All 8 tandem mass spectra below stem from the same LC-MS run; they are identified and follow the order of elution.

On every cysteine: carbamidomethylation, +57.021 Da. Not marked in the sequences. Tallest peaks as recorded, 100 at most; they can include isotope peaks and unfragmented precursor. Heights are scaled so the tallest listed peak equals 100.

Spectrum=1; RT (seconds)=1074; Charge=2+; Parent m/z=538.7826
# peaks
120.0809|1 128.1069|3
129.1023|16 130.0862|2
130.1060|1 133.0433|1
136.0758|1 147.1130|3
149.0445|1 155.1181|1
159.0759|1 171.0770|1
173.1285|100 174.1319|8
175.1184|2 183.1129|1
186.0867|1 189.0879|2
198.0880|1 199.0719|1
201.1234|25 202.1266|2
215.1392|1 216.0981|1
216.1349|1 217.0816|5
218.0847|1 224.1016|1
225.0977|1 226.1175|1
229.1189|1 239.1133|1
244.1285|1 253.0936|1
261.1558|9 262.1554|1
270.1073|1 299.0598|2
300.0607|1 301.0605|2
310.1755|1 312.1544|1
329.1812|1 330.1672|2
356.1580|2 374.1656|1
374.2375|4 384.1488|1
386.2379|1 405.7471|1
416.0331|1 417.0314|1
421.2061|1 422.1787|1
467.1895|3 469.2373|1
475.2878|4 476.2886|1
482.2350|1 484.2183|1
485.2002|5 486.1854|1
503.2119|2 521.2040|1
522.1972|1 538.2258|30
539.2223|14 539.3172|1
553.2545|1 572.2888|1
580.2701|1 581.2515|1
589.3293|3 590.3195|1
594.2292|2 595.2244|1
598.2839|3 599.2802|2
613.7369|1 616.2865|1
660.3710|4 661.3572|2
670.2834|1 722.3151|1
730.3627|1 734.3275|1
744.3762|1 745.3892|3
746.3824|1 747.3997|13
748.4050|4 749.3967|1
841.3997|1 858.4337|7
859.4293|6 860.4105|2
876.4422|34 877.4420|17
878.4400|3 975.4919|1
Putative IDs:
1) TVESANTINK | 99%
Mods: none; Molecular formula: C44H77N13O18; Intensity explained: 70%; Backbone bonds with an ion: 8 of 9; Taxon: Dicentrarchus labrax
Identified fragments: y1 (147.1130), y2 (261.1558), y3 (374.2375), y4 (475.2878), y5 (589.3293), y6 (660.3710), y7 (747.3997), y8 (876.4422), b2 (201.1234), b3 (330.1672), y1-18 (129.1023), y1-17 (130.0862), y2-17 (244.1285), y8-18 (858.4337), b2-18 (183.1129), b3-18 (312.1544), a2 (173.1285), SA internal (159.0759), AN internal (186.0867), ES-28 internal (189.0879), NT-18 internal (198.0880), ES-18 internal (199.0719), TI internal (215.1392), NT internal (216.0981), ES internal (217.0816), VE internal (229.1189), NTI internal (329.1812), SANT internal (374.1656), y1-18 M+1 (130.1060), a2 M+1 (174.1319), b2 M+1 (202.1266), ES internal M+1 (218.0847), y4 M+1 (476.2886), y7 M+1 (748.4050), y8-18 M+1 (859.4293), y8 M+1 (877.4420), y8 M+2 (878.4400)

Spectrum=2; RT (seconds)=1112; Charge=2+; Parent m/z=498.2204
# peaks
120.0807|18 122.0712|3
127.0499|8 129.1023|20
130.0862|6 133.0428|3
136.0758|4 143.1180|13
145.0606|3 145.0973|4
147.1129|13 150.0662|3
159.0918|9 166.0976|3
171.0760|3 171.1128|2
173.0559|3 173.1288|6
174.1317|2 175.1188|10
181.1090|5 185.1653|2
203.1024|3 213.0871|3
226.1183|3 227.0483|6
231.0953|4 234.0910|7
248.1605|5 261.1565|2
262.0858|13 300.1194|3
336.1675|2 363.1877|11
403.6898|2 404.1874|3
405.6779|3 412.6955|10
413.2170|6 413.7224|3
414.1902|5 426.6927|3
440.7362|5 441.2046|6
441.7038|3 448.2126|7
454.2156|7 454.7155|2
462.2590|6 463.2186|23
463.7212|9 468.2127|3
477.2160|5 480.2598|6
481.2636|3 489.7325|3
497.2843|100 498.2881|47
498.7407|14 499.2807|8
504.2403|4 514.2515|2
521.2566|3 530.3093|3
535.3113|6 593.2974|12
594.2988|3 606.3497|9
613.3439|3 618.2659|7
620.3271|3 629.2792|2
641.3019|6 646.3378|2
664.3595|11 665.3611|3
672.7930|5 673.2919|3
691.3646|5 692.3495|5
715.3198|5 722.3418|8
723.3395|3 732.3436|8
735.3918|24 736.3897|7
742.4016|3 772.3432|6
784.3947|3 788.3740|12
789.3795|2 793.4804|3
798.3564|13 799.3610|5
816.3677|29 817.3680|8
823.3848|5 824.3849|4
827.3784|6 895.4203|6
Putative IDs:
1) GDTEMVSEK | 90%
Mods: none; Molecular formula: C39H66N10O18S; Intensity explained: 13%; Backbone bonds with an ion: 6 of 8; Taxon: Dicentrarchus labrax
Identified fragments: y1 (147.1129), y3 (363.1877), y4 (462.2590), y5 (593.2974), y6 (722.3418), y7 (823.3848), b2 (173.0559), y1-18 (129.1023), y1-17 (130.0862), a2 (145.0606), y5 M+1 (594.2988), y6 M+1 (723.3395), y7 M+1 (824.3849)

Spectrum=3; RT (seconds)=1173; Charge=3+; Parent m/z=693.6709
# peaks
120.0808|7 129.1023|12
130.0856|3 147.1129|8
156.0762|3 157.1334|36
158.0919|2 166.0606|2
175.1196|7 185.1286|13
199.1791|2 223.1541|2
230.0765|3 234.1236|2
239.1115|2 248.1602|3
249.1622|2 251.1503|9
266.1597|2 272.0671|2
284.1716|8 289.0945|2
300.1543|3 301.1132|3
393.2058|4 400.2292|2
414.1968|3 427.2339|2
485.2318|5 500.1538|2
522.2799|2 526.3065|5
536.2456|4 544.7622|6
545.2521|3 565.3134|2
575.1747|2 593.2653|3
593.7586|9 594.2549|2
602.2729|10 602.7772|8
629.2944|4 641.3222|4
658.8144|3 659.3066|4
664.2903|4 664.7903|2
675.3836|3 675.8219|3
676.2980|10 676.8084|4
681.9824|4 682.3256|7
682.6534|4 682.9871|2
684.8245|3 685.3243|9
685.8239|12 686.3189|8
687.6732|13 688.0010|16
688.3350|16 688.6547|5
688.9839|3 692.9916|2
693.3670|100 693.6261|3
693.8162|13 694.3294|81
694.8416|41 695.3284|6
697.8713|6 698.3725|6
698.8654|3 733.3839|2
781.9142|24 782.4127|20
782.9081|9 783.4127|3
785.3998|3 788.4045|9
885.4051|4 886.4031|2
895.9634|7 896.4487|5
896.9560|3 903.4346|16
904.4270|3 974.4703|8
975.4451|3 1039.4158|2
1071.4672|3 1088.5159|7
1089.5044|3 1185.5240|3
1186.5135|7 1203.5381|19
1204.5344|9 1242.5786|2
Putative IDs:
1) QCNNPAPLRGGEPCKGPAR | 90%
Mods: only the fixed ones; Molecular formula: C84H139N31O27S2; Intensity explained: 15%; Backbone bonds with an ion: 7 of 18; Taxon: Dicentrarchus labrax
Identified fragments: y1 (175.1196), y4 (400.2292), y7 (785.3998), y7^2 (393.2058), y13^2 (697.8713), y14^2 (733.3839), y15^2 (781.9142), y17^2 (895.9634), b2 (289.0945), y1-17 (158.0919), y8-18 (896.4487), b2-17 (272.0671), b4-17 (500.1538), precursor-18^3 (687.6732), y13^2 M+1 (698.3725), y15^2 M+1 (782.4127), y15^2 M+2 (782.9081), y15^2 M+3 (783.4127)

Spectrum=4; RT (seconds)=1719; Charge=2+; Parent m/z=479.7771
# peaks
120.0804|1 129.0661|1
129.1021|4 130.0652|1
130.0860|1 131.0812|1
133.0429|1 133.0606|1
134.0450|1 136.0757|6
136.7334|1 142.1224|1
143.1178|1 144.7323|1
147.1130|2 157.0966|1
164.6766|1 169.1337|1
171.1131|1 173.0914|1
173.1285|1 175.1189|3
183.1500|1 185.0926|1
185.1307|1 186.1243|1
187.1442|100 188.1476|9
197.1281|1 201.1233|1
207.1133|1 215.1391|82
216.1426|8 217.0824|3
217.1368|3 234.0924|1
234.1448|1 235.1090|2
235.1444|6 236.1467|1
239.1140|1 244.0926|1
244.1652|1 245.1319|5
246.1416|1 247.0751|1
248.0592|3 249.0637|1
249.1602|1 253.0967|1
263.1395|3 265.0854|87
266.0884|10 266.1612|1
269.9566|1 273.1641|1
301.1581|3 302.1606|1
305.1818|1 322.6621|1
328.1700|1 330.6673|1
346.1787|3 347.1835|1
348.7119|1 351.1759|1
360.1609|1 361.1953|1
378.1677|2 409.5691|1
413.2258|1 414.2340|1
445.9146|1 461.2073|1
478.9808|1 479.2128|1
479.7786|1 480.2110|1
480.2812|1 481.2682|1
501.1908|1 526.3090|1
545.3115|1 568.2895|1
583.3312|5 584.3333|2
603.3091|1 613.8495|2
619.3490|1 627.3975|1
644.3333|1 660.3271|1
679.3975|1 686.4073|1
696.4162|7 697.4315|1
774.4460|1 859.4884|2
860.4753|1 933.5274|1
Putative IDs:
1) VYLGITHR | 90%
Mods: none; Molecular formula: C44H71N13O11; Intensity explained: 10%; Backbone bonds with an ion: 5 of 7; Taxon: Dicentrarchus labrax
Identified fragments: y1 (175.1189), y3 (413.2258), y4 (526.3090), y5 (583.3312), y6 (696.4162), y6^2 (348.7119), b2 (263.1395), b2-18 (245.1319), a2 (235.1444), precursor^2 (479.7786), Y immonium (136.0757), a2 M+1 (236.1467), y5 M+1 (584.3333)

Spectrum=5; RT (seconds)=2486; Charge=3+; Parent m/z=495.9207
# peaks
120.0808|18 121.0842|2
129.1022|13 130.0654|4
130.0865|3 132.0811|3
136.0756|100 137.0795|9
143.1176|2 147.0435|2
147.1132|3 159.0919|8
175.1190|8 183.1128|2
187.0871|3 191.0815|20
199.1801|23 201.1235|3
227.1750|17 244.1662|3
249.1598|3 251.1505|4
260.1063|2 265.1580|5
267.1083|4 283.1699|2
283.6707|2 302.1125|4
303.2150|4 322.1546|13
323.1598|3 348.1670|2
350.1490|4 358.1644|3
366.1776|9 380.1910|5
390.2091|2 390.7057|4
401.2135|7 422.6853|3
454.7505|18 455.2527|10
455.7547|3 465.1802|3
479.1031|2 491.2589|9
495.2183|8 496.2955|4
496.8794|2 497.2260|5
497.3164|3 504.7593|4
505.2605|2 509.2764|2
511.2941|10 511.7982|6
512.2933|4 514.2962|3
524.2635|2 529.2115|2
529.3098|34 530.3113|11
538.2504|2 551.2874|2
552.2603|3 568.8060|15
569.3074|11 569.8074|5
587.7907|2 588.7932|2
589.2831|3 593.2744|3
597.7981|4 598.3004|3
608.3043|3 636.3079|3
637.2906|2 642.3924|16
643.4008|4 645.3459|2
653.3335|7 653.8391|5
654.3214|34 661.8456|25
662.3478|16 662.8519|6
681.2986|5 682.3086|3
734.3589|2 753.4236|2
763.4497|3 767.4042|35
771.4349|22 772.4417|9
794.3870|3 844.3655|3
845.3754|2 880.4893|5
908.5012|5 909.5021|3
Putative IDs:
1) YWDLHEIPERK | 99%
Mods: none; Molecular formula: C69H100N18O19; Intensity explained: 60%; Backbone bonds with an ion: 9 of 10; Taxon: Dicentrarchus labrax
Identified fragments: y1 (147.1132), y2 (303.2150), y4 (529.3098), y4^2 (265.1580), y5 (642.3924), y6 (771.4349), y7 (908.5012), y7^2 (454.7505), y8^2 (511.2941), y9^2 (568.8060), y10^2 (661.8456), b2 (350.1490), b3 (465.1802), b5^2 (358.1644), b6 (844.3655), b6^2 (422.6853), y1-18 (129.1022), y1-17 (130.0865), y6-18 (753.4236), y10-17^2 (653.3335), a2 (322.1546), LH internal (251.1505), HE internal (267.1083), WD internal (302.1125), DLH internal (366.1776), LHE internal (380.1910), DLHE internal (495.2183), WDLH internal (552.2603), Y immonium (136.0756), W immonium (159.0919), Y immonium M+1 (137.0795), a2 M+1 (323.1598), y7^2 M+1 (455.2527), y7^2 M+2 (455.7547), y8^2 M+1 (511.7982), y4 M+1 (530.3113), y9^2 M+1 (569.3074), y9^2 M+2 (569.8074), y5 M+1 (643.4008), y10-17^2 M+1 (653.8391), y10^2 M+1 (662.3478), y10^2 M+2 (662.8519), y6 M+1 (772.4417), b6 M+1 (845.3754), y7 M+1 (909.5021)

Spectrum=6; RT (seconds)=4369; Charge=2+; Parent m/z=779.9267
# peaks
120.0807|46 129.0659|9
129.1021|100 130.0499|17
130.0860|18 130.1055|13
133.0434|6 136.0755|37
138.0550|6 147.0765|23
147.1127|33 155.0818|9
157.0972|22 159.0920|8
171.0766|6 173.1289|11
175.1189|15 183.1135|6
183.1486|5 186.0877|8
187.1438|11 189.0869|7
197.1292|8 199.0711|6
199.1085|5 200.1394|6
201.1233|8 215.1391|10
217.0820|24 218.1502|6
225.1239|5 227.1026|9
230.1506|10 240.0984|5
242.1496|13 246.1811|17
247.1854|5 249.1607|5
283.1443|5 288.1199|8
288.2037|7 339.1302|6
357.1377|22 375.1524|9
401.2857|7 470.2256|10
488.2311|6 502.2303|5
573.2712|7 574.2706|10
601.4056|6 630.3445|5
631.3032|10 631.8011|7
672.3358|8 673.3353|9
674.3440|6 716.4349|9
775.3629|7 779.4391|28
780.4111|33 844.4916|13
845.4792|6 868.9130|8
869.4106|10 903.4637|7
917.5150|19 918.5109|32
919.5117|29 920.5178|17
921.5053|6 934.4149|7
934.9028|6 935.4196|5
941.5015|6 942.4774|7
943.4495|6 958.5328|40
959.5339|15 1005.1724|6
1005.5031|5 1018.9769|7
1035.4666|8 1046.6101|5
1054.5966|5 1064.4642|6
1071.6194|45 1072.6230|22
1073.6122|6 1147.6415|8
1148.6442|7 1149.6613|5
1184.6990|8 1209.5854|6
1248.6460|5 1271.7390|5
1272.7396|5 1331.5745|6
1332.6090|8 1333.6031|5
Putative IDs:
1) TDASILNQDSIIIR | 99%
Mods: none; Molecular formula: C66H115N19O24; Intensity explained: 25%; Backbone bonds with an ion: 11 of 13; Taxon: Dicentrarchus labrax
Identified fragments: y1 (175.1189), y2 (288.2037), y3 (401.2857), y5 (601.4056), y6 (716.4349), y7 (844.4916), y8 (958.5328), y9 (1071.6194), y10 (1184.6990), y11 (1271.7390), b2 (217.0820), b3 (288.1199), b4 (375.1524), b5 (488.2311), y8-17 (941.5015), y9-17 (1054.5966), b2-18 (199.0711), b4-18 (357.1377), b5-18 (470.2256), a2 (189.0869), y8 M+1 (959.5339), y9 M+1 (1072.6230), y11 M+1 (1272.7396)

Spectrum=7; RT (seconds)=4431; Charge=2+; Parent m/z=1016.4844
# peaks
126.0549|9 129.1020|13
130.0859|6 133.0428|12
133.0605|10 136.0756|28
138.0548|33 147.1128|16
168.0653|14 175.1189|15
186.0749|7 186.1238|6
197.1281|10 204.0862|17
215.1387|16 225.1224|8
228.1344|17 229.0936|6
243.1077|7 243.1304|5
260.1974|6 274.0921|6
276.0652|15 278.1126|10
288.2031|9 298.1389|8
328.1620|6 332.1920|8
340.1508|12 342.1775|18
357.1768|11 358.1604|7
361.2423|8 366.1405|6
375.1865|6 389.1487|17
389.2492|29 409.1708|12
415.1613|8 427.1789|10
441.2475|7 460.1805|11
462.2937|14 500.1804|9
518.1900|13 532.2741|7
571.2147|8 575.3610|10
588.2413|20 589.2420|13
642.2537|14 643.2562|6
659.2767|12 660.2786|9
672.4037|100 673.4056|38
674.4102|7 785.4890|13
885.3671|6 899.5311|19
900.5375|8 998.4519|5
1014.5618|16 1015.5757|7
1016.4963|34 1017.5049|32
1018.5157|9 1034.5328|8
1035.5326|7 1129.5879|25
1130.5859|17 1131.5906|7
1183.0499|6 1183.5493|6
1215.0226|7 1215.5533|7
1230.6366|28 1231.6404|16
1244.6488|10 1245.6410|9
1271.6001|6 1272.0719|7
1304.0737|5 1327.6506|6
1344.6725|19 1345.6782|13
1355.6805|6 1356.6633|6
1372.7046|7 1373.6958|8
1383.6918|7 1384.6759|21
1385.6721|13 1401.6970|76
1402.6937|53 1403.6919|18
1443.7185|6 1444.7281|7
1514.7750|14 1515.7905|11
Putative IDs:
1) EIDCLGNTDDNLPSVTLR | 99%
Mods: only the fixed ones; Molecular formula: C83H138N24O33S; Intensity explained: 53%; Backbone bonds with an ion: 15 of 17
Identified fragments: y1 (175.1189), y2 (288.2031), y3 (389.2492), y5 (575.3610), y6 (672.4037), y7 (785.4890), y8 (899.5311), y9 (1014.5618), y10 (1129.5879), y11 (1230.6366), y12 (1344.6725), y13 (1401.6970), y14 (1514.7750), b2 (243.1304), b3 (358.1604), b4 (518.1900), y12-17 (1327.6506), y13-18 (1383.6918), y13-17 (1384.6759), b2-18 (225.1224), b3-18 (340.1508), b4-18 (500.1804), b8-18 (885.3671), a2 (215.1387), DC internal (276.0652), IDC internal (389.1487), C(cam) immonium (133.0428), y6 M+1 (673.4056), y6 M+2 (674.4102), y8 M+1 (900.5375), y10 M+1 (1130.5859), y10 M+2 (1131.5906), y11 M+1 (1231.6404), y12 M+1 (1345.6782), y13-17 M+1 (1385.6721), y13 M+1 (1402.6937), y13 M+2 (1403.6919), y14 M+1 (1515.7905)
Another precursor seems to contribute: LNNVLTEM[Oxidation]GM[Oxidation]TDMFGDRADLSGIAEGQK, charge 3, m/z 1015.80; its peaks: y1 (147.1128), b2 (228.1344), y3 (332.1920), b3 (342.1775), b4 (441.2475), y5 (532.2741)

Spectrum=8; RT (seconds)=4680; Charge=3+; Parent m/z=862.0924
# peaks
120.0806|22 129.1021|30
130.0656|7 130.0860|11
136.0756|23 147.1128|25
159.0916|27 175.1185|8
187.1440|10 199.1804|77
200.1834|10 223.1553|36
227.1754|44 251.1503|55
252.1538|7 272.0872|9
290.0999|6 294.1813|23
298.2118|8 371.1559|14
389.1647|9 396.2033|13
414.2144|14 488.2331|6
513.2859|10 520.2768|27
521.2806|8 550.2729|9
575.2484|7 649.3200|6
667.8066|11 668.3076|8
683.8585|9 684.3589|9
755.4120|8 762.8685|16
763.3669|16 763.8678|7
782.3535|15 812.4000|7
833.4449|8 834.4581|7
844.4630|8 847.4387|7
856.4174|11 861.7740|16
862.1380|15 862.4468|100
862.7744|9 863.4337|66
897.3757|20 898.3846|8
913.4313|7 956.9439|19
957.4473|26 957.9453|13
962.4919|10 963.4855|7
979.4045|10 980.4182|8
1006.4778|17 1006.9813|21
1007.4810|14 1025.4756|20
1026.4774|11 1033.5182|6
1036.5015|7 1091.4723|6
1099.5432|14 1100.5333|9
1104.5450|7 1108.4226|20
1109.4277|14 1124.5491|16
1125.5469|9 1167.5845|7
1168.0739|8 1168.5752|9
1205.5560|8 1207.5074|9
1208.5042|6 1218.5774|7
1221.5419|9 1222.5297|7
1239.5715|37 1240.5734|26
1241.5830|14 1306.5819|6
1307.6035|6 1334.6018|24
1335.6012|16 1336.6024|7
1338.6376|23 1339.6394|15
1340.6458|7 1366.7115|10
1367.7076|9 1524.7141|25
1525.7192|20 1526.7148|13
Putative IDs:
1) HLYVLEFSDNPGIHEALEPEFK | 99%
Mods: none; Molecular formula: C120H174N28O36; Intensity explained: 28%; Backbone bonds with an ion: 13 of 21; Taxon: Dicentrarchus labrax
Identified fragments: y1 (147.1128), y2 (294.1813), y4 (520.2768), y5 (649.3200), y7 (833.4449), y8 (962.4919), y9 (1099.5432), y9^2 (550.2729), y12 (1366.7115), y12^2 (683.8585), y18^2 (1036.5015), y20^2 (1167.5845), b2 (251.1503), b3 (414.2144), b4 (513.2859), b6 (755.4120), b9 (1104.5450), b10 (1218.5774), y1-18 (129.1021), y1-17 (130.0860), b3-18 (396.2033), a2 (223.1553), precursor-17^3 (856.4174), F immonium (120.0806), Y immonium (136.0756), b2 M+1 (252.1538), y4 M+1 (521.2806), y12^2 M+1 (684.3589), y12 M+1 (1367.7076)

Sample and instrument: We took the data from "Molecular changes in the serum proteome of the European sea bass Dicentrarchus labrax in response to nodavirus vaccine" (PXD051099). The analysed material came from Dicentrarchus labrax. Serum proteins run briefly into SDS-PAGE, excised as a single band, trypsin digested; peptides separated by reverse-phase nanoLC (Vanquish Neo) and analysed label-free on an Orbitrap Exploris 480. Peptides were generated by digestion with trypsin. MS/MS acquired on Orbitrap Exploris 480.